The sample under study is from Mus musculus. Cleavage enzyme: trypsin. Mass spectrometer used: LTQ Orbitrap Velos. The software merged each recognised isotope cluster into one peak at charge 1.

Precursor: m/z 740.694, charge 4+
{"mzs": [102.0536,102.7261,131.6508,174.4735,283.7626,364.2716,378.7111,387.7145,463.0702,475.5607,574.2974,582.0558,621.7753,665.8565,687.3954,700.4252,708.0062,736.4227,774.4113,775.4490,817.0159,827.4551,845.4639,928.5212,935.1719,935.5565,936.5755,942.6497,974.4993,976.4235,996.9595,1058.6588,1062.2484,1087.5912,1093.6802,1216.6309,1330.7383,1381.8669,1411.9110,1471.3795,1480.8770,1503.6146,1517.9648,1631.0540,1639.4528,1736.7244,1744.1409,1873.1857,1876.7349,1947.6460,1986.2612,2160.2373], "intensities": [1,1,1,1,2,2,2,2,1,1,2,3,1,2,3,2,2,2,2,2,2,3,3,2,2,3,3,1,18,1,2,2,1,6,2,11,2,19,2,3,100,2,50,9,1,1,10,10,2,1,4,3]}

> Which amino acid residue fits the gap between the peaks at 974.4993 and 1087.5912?
The interval measures 113.0919 and matches leucine or isoleucine (L/I), residue mass 113.0841.

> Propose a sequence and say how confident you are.
(+229.16)-ESQISAEIELLPTNDK(+229.16)K(+229.16)K(+229.16), probability 0.99

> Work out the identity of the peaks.
y3^3 +K(+229.16)K(+229.16)K(+229.16)	364.2716
y7	1517.9648
y8 +L	1631.0540
y9 +L	1744.1409
y9^3	582.0558
y10 +E	1873.1857
y11 +I	1986.2612
y13^2 +AE	1093.6802
b3 +(+229.16)-ESQ	574.2974
b4 +I	687.3954
b6 +SA	845.4639
b7 +E	974.4993
b8 +I	1087.5912
b9 +E	1216.6309
b6-H2O	827.4551

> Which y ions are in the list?
y3, y7, y8, y9, y10, y11 and y13.